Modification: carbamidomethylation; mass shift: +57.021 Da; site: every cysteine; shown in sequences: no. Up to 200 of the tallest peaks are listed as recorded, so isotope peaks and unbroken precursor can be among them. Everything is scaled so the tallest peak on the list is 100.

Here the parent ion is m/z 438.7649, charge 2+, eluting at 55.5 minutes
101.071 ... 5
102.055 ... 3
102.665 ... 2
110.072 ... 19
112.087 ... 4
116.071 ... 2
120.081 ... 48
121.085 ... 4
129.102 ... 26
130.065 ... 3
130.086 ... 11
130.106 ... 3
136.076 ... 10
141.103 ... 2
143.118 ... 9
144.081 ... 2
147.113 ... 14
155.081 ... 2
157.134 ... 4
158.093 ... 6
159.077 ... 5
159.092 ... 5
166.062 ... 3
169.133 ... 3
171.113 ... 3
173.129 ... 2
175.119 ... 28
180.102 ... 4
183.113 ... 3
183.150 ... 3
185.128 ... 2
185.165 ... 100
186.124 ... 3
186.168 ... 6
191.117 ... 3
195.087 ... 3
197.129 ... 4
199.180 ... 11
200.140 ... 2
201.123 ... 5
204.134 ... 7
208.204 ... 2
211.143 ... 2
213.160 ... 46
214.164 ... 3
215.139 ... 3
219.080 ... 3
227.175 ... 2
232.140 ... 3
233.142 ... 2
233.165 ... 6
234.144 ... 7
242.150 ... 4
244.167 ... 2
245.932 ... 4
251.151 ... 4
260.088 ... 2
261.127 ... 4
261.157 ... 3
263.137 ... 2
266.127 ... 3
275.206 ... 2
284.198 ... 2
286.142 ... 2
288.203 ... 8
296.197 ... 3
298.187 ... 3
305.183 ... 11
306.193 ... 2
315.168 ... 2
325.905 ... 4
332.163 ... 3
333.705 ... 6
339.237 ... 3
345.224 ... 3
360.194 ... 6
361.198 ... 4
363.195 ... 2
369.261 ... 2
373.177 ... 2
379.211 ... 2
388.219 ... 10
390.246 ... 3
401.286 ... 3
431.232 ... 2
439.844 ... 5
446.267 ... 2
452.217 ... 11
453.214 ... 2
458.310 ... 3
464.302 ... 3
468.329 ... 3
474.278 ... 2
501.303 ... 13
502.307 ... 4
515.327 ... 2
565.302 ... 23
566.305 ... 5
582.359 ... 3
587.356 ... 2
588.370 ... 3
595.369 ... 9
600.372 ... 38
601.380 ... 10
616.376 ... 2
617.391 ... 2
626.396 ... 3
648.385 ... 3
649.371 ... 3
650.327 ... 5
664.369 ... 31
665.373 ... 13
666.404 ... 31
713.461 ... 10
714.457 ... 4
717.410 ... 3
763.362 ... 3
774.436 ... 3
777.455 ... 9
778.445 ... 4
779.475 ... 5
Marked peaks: 147.113 is y1, 234.144 is y2, 305.183 is y3, 452.217 is y4, 565.302 is y5, 664.369 is y6, 777.455 is y7, 213.160 is b2, 129.102 is y1-H2O, 130.086 is y1-NH3, 388.219 is y4-CH4SO, 501.303 is y5-CH4SO, 600.372 is y6-CH4SO, 713.461 is y7-CH4SO, 185.165 is a2, 332.163 is internal LM[Oxidation]A, 360.194 is internal VLM[Oxidation], 431.232 is internal VLM[Oxidation]A, 130.106 is y1-H2O isotope, 186.168 is a2 isotope, 214.164 is b2 isotope, 502.307 is y5-CH4SO isotope, 566.305 is y5 isotope, 601.380 is y6-CH4SO isotope, 665.373 is y6 isotope, 714.457 is y7-CH4SO isotope
Matches:
1. VLVLM[Oxidation]ASK, probability 99%
Formula: C39H73N9O11S; Calculated mass: 875.5150 Da; Mass error: +0.3 ppm; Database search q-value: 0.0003; Taxon: Homo sapiens

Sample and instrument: Species of origin: Homo sapiens. Recorded for this sample: strain: VCaP; material: prostate cancer cell line. The protease used was trypsin. Acquisition details: instrument Q Exactive Plus, fragmentation HCD.